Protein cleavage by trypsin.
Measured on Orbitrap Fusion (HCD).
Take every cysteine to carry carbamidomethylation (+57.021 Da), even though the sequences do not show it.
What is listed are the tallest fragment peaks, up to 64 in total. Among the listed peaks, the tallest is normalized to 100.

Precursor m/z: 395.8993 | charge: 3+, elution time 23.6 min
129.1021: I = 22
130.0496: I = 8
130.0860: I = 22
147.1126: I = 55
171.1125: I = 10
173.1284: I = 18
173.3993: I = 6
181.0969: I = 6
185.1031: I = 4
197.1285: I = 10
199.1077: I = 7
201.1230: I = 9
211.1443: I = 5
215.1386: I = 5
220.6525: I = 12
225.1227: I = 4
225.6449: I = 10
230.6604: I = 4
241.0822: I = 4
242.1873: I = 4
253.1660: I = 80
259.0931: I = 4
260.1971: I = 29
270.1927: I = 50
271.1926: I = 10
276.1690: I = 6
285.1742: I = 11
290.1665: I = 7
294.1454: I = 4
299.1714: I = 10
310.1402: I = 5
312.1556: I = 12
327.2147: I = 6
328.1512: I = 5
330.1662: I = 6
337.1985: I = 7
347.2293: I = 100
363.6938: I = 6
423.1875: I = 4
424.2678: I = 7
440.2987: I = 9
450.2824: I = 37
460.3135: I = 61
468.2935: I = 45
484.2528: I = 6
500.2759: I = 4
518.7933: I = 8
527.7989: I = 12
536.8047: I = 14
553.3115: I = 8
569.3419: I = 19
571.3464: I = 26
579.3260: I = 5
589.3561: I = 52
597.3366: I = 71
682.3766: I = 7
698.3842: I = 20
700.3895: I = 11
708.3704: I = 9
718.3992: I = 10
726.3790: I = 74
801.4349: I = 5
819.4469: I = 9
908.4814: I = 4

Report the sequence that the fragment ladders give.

Precursor m/z = 395.8993, charge = 3+, neutral mass = 1184.676 Da.

y series from the C-terminal end, starting value H2O + H+ (19.018):
y1 147.1126: +128.0948 = K
y2 260.1971: +113.0845 = L/I
y3 347.2293: +87.0322 = S
y4 460.3135: +113.0842 = L/I
y5 589.3561: +129.0426 = E
y6 718.3992: +129.0431 = possibly E
y7 819.4469: +101.0477 = T
Step from the final y ion to the whole peptide (MH+): 366.24 = residues left unassigned

b ladder as read from the N-terminus, with a proton (1.007) as the base:
b2 270.1927: +269.1854 = possibly L/I + R (order not shown)
b4 468.2935: +198.1008 = possibly P + T (order not shown)
b5 597.3366: +129.0431 = possibly E
b6 726.3790: +129.0424 = E

Across the two ladders, b 270.1927 to the complement of y 819.4469: 97.05 = P

That gives [269.1854 Da]PT[129.0431 Da]ELSLK; these steps do not settle the rest. Each L may be isoleucine.

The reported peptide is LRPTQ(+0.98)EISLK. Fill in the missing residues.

269.1854 = LR (calculated 269.185)
129.0431 = Q(+0.98) (calculated 129.043)
Its calculated mass is 1184.676 Da, and the precursor gives 1184.676.

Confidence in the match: secure
Matched peaks: 129.1021: y(1)-18; 130.0860: y(1)-17; 147.1126: y(1); 171.1125: int(PT-28); 173.1284: int(IS-28); 181.0969: int(PT-18); 199.1077: int(PT); 201.1230: int(IS); 225.6449: b(4)-18^2; 230.6604: y(4)^2; 241.0822: int(Q(+0.98)E-18); 242.1873: y(2)-18; 253.1660: b(2)-17; 259.0931: int(Q(+0.98)E); 260.1971: y(2); 270.1927: b(2); 290.1665: b(5)-18^2; 299.1714: b(5)^2; 310.1402: int(PTQ(+0.98)-18); 312.1556: int(EIS-18); 328.1512: int(PTQ(+0.98)); 330.1662: int(EIS); 347.2293: y(3); 363.6938: b(6)^2; 440.2987: a(4); 450.2824: b(4)-18; 460.3135: y(4); 468.2935: b(4); 484.2528: int(RPTQ(+0.98)); 527.7989: y(9)-18^2; 536.8047: y(9)^2; 569.3419: a(5); 571.3464: y(5)-18; 579.3260: b(5)-18; 589.3561: y(5); 597.3366: b(5); 698.3842: a(6); 700.3895: y(6)-18; 708.3704: b(6)-18; 718.3992: y(6); 726.3790: b(6); 801.4349: y(7)-18; 819.4469: y(7); 908.4814: b(8)-18